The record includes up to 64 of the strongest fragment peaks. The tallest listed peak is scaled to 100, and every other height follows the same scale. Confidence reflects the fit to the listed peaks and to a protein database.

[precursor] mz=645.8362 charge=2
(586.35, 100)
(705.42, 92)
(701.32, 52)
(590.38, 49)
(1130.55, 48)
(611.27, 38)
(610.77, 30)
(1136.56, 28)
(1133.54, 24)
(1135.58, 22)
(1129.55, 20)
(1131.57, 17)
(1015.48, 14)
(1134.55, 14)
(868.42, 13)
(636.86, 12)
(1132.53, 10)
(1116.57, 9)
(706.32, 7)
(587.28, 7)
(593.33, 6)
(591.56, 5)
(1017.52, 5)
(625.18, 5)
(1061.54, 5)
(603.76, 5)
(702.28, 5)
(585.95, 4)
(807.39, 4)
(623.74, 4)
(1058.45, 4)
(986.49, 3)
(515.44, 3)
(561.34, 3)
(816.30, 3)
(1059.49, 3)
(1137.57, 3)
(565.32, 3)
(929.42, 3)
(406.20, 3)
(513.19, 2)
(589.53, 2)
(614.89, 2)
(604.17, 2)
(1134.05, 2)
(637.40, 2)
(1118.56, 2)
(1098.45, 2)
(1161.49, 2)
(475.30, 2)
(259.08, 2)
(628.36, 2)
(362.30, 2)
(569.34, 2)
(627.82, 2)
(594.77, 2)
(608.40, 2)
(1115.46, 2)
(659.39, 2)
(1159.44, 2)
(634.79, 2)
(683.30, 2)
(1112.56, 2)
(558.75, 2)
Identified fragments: y4 586.35 | y5 701.32 | y6 816.30 | y7 929.42 | b1 362.30 | b2 475.30 | b3 590.38 | b4 705.42 | b5 868.42 | b6 1015.48 | b7 1116.57 | y2-NH3 259.08 | y3-NH3 406.20 | y4-NH3 569.34 | y5-H2O 683.30 | precursor-H2O²⁺ 636.86 | y4 isotope 587.28 | b3 isotope 591.56 | y5 isotope 702.28 | b4 isotope 706.32
First choice: (+304.21)-GLDDYFTR, 0.99
PTMs: a TMTpro tag on the N-terminus
Chemical formula: C52[13C]7H88N12[15N]2O18
Precursor mass error: +0.1 ppm
Intensity explained: 52%
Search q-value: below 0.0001
Taxon: Streptomyces formicae
Neutral mass: 1289.658 Da
Residues whose order the peaks leave open: none

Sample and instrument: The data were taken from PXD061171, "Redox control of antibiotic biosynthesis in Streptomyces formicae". The sample originates from Streptomyces formicae. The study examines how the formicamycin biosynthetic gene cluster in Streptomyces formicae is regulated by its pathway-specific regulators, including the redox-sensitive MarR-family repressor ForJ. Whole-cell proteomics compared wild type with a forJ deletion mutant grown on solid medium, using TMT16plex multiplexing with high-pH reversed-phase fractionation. The sample: material: whole-cell biomass; medium: SFM agar; time: 5 days growth. Proteins were digested with trypsin. Data were collected with CID fragmentation on Orbitrap Eclipse. Fragment tolerance: 0.5 m/z.